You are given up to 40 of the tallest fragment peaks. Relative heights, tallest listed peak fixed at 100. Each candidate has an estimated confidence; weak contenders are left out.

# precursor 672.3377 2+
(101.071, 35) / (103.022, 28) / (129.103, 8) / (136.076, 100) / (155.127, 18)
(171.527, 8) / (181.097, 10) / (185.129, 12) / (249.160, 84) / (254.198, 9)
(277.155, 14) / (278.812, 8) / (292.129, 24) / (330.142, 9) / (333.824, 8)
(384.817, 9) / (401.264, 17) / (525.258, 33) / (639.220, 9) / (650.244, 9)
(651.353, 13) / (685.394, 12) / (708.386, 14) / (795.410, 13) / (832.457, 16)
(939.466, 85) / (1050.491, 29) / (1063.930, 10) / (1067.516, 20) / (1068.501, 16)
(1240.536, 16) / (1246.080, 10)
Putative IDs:
- IYQGSSGSYFVK(+8)	99%
Molecular formula: C56[13C]6H90N12[15N]2O19
Calculated mass: 1342.6649 Da
Source protein: Phosphatidylinositol 4-kinase type 2-alpha (PI4K2A, Q9BTU6)
Location: 130-141
Protein's organism: Homo sapiens
Peak identities:
imm. Q	101.071
imm. Y	136.076
y1	155.127
a2	249.160
y2	254.198
b2	277.155
internal-YQ	292.129
y3	401.264
y10-H2O^2+	525.258
y5	651.353
y6	708.386
y7	795.410
y9	939.466
y10-NH3	1050.491
y10	1067.516

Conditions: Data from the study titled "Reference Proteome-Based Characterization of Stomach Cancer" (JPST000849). organism=Homo sapiens. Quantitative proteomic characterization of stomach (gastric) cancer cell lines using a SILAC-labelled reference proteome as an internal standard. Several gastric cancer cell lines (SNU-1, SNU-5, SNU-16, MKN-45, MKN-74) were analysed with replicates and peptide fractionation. Sample details: strain: SNU-1; material: cells; health: stomach cancer; fraction: fraction 7. Protease: trypsin. Setup: Q Exactive, HCD.